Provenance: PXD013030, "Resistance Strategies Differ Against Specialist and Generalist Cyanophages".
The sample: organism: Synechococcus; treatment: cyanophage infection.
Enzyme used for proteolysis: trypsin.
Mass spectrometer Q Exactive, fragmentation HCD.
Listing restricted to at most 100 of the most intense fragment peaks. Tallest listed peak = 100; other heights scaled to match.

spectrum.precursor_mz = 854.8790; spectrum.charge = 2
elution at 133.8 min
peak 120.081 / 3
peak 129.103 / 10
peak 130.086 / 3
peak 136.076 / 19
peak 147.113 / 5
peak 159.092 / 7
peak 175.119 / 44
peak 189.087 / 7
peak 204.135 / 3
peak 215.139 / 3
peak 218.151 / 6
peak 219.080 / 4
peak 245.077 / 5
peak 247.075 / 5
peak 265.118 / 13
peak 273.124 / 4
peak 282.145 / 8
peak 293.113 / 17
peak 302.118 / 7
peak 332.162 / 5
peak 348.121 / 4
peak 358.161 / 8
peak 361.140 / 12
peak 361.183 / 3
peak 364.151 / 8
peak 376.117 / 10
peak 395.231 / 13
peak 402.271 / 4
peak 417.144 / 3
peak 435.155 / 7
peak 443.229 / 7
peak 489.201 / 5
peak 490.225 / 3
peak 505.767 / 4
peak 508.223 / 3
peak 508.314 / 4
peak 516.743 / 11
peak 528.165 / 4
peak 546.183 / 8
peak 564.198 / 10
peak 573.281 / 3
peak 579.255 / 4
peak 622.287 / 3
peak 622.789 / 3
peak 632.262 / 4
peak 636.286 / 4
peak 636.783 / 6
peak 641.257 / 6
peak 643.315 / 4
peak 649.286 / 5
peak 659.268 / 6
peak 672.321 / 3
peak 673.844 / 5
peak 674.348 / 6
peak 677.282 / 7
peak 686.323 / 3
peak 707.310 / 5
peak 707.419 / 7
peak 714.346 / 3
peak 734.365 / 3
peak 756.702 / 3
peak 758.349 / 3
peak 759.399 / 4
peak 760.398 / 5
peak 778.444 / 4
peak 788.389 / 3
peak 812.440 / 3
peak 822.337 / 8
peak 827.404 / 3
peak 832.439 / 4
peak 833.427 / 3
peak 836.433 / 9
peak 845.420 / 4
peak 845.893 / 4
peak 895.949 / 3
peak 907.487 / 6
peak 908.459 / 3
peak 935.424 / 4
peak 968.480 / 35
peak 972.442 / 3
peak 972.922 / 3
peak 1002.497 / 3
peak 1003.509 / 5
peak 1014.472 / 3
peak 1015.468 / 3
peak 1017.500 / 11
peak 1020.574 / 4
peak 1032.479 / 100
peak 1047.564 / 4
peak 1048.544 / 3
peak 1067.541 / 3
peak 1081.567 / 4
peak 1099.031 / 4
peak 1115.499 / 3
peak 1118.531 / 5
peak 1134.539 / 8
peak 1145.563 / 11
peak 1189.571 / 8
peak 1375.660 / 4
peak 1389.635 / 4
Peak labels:
y9 1032.479
y1 175.119
y9-CH4SO 968.480
y10 1145.563
y9^2 516.743
b5 564.198
int. MDE 376.117
y7 822.337
b5-H2O 546.183
int. DEL 358.161
b6 677.282
b4 435.155
b3-H2O 302.118
b2 189.087
b6-H2O 659.268
int. MDEL 489.201
y6 707.310
a6 649.286
int. TMD 348.121
y5 579.255
y12 1389.635
y8 935.424
y10-CH4SO 1081.567
y6-CH4SO 643.315
b4-H2O 417.144
y3 361.183
y10^2 573.281
y7-CH4SO 758.349
y9-H2O isotope 1015.468
y4 508.223
y9-H2O 1014.472
Proposed sequence: STMDELPIDQAM(ox)ADR, probability 99%
Modifications: oxidation on M12 | Calculated mass: 1707.7444 Da | Precursor error: -0.5 ppm | Matched intensity: 48% | Cleavages seen: 12 of 14 | Neutral mass: 1707.743 Da
Likely co-fragmented peptide: YEAYGWHVQHVADGNTDVDAIAK [z=3] - y1 147.113, y2 218.151, b2 293.113, b3 364.151, y4 402.271, y8 832.439, y10 1003.509, y11 1118.531, y12 1189.571